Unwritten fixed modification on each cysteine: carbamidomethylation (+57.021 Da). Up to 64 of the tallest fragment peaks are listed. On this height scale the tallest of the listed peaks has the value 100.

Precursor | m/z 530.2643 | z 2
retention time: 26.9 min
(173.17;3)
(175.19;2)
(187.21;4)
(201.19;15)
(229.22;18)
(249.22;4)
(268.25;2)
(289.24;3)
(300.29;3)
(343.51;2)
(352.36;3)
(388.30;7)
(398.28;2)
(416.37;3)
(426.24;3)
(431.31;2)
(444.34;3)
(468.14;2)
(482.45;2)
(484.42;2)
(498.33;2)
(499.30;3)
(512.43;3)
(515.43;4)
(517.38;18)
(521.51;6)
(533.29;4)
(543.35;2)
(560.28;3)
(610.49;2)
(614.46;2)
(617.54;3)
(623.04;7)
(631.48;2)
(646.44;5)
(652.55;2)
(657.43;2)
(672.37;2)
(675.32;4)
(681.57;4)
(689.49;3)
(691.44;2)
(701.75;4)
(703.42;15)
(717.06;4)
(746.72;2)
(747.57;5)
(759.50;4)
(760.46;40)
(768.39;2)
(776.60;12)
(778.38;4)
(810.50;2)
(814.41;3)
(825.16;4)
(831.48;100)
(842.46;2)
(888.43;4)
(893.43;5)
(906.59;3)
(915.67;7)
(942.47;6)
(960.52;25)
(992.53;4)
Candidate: VEAGWEVNR [99%]
Mods: none | Molecular formula: C46H70N14O15 | Calculated monoisotopic mass: 1058.5145 Da | Share of listed intensity explained: 62% | Backbone bonds with an ion: 8 of 8 | Measured neutral mass: 1058.514 Da
Annotation:
175.19 y(1) +R
289.24 y(2) +N
388.30 y(3) +V
517.38 y(4) +E
703.42 y(5) +W
760.46 y(6) +G
831.48 y(7) +A
416.37 y(7)^2
960.52 y(8) +E
229.22 b(2) +VE
300.29 b(3) +A
543.35 b(5) +GW
672.37 b(6) +E
499.30 y(4)-H2O
814.41 y(7)-NH3
942.47 y(8)-H2O
201.19 a(2)

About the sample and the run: Sample details: run type: fraction series; organism: Candidatus Nanohaloarchaeum antarcticus with Halorubrum lacusprofundi (enrichment co-culture); material: cells (whole cell protein extract); extract: SDS-PAGE gel slice, in-gel trypsin digest; fraction: gel slice 95-175 kDa. Digestion of the proteins employed trypsin. The peptides were measured on Orbitrap Fusion Lumos. Fragment masses are of low resolution, good to about 0.5 m/z.